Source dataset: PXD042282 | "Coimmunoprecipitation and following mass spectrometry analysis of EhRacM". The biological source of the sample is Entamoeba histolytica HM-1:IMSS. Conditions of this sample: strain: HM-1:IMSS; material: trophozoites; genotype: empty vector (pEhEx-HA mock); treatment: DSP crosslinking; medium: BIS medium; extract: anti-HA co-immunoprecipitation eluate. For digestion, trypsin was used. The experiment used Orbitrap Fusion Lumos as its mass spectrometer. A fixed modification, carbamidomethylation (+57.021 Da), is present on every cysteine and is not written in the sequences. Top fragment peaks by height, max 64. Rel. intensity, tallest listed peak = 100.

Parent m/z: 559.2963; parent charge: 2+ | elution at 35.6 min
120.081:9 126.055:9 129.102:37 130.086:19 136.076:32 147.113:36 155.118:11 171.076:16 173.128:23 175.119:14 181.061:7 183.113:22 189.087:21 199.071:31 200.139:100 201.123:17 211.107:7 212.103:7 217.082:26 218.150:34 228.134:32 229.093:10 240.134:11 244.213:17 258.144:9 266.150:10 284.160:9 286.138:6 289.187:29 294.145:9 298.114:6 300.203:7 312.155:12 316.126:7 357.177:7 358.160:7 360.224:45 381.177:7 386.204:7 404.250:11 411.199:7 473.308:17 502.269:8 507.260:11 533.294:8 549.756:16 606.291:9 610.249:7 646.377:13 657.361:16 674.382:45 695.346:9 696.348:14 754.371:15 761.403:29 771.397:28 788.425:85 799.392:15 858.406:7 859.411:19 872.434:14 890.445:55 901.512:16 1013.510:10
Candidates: {"ESINNSIAAAK": "99%"}
Mods: none; Formula: C46H80N14O18; Theoretical neutral mass: 1116.5775 Da; Precursor error: +0.5 ppm; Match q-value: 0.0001; From protein: Uncharacterized protein (EHI_092080, C4LUX3); Protein positions: 278-288; Protein's organism: Entamoeba histolytica; Neutral mass: 1116.578 Da; Residues the ladder does not order: E1-S2, N5-S6
What each peak is:
* 200.139 = y2-H2O
* 788.425 = y8
* 360.224 = y4
* 674.382 = y7
* 129.102 = y1-H2O
* 147.113 = y1
* 218.150 = y2
* 199.071 = b2-H2O
* 289.187 = y3
* 771.397 = y8-NH3
* 217.082 = b2
* 189.087 = a2
* 130.086 = y1-NH3
* 473.308 = y5
* 201.123 = y2-NH3
* 901.512 = y9
* 657.361 = y7-NH3
* 312.155 = b3-H2O
* 229.093 = internal-NN
* 386.204 = y8-NH3^2+
* 316.126 = internal-NNS
* 298.114 = internal-NNS-H2O
Looks chimeric with: NLEDIEKEK (2+), giving b2 228.134, b3 357.177, y3 404.250, y4 533.294, y5 646.377, y6 761.403, y7 890.445